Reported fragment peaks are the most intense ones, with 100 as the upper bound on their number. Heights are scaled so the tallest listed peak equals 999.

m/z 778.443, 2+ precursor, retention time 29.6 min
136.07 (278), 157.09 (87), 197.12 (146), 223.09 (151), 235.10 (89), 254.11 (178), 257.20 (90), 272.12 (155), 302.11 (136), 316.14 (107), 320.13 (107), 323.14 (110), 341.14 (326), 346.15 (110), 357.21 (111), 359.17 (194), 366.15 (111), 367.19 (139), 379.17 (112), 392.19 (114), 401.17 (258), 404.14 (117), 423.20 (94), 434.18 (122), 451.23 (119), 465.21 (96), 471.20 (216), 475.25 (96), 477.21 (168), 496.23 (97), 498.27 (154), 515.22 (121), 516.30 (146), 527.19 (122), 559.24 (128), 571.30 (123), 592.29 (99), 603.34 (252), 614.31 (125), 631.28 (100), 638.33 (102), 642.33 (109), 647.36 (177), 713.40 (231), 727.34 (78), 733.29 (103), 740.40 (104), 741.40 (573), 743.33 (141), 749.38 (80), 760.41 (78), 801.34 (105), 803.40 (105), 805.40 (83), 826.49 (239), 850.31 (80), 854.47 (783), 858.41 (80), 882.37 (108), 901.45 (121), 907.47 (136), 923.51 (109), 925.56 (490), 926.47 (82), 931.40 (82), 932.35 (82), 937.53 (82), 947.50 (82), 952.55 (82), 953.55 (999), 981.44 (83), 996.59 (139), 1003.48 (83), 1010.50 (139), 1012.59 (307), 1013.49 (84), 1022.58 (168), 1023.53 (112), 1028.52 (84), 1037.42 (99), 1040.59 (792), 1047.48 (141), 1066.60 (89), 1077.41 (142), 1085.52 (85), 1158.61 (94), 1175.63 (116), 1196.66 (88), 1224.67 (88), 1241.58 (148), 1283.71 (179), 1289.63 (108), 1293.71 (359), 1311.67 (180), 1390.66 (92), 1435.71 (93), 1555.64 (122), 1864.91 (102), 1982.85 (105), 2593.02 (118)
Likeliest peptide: APRDTTVLVSPSSIL
Match probability: 99%
Could also be: -
Modifications: none
Formula: C68H118N18O23
Monoisotopic mass: 1554.8617 Da
Explained intensity: 40%
Bond coverage: 7 of 14
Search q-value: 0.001
Species: Homo sapiens
Neutral mass: 1554.871 Da
Order not fixed by the main ion series: A1-T6, P11-S12
Interpreted peaks:
423.20,b4-NH3
516.30,y5
603.34,y6
642.33,b6
647.36,b13-H2O 2+
713.40,a7
741.40,b7
826.49,a8
854.47,b8
925.56,a9
953.55,b9
1012.59,a10
1022.58,b10-H2O
1023.53,b10-NH3
1040.59,b10
1196.66,a12
1224.67,b12
1283.71,a13
1293.71,b13-H2O
1311.67,b13

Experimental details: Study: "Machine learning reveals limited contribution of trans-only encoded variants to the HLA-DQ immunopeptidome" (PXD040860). The sample was prepared from Homo sapiens. Data were acquired on peptides that had not been treated with a protease. Instrument = TripleTOF 5600.